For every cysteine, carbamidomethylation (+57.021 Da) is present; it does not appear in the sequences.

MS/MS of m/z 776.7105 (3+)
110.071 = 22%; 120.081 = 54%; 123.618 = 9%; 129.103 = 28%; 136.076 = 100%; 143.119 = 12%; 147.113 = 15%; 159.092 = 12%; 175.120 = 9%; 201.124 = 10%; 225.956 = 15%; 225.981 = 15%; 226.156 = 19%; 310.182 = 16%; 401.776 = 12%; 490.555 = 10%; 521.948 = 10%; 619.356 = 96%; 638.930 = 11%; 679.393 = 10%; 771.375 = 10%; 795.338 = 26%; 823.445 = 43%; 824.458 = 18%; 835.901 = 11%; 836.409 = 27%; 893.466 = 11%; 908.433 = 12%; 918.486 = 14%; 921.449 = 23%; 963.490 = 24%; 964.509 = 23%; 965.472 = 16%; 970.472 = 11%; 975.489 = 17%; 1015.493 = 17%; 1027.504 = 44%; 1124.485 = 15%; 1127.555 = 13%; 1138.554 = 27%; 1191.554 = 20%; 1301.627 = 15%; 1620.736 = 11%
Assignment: PKPDYFAVGYYGM[Oxidation]GFPSFLR
Conf.: 90%
Modifications: oxidation on M13
Chemical formula: C113H154N24O28S
Calculated monoisotopic mass: 2327.1085 Da
Error: +0.5 ppm
Share of listed intensity explained: 50%
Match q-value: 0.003
Neutral mass: 2327.110 Da
Interpreted peaks:
| m/z | ion |
|---|---|
| 175.120 | y(1)+ |
| 619.356 | y(5)+ |
| 310.182 | y(5)++ |
| 823.445 | y(7)+ |
| 970.472 | y(8)+ |
| 1027.504 | y(9)+ |
| 226.156 | b(2)+ |
| 918.486 | b(8)+ |
| 975.489 | b(9)+ |
| 1138.554 | b(10)+ |
| 1301.627 | b(11)+ |
| 120.081 | imm(F) |
| 136.076 | imm(Y) |

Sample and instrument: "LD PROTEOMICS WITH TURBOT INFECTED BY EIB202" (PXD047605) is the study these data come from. The specimen is from Scophthalmus maximus. The sample: material: liver lipid droplets; time: 48 hours post-injection; treatment: PBS injection (control). The proteins had been digested by trypsin. Note that the data were acquired on Q Exactive HF with HCD fragmentation.